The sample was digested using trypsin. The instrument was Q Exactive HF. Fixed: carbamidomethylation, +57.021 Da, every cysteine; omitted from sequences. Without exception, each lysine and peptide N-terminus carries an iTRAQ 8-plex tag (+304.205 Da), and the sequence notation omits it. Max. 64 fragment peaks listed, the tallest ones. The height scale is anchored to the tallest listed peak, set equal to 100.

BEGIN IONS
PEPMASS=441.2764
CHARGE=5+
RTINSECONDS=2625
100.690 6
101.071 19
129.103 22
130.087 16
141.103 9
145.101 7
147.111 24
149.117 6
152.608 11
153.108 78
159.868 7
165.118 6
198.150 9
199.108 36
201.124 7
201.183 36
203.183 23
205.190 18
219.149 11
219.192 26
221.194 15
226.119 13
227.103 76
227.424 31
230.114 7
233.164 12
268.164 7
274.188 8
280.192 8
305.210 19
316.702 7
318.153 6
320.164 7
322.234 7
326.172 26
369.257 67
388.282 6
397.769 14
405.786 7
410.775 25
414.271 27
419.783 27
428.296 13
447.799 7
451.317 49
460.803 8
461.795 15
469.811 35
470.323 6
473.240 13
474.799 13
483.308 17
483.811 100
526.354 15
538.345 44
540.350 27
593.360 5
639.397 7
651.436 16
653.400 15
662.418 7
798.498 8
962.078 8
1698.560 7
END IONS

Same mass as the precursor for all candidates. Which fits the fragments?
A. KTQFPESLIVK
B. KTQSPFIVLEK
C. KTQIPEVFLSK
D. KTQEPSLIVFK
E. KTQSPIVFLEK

C fits best.

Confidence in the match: 99%
Fragment ions: 101.071: imm(Q), 305.210: tag ion, 326.172: internal-PEV, 369.257: b1^2, 410.775: b2-H2O^2, 419.783: b2^2, 451.317: y1, 473.240: internal-PEVF, 474.799: b3-H2O^2, 483.811: b3^2, 538.345: y2, 540.350: b4^2, 651.436: y3, 653.400: b6^2, 798.498: y4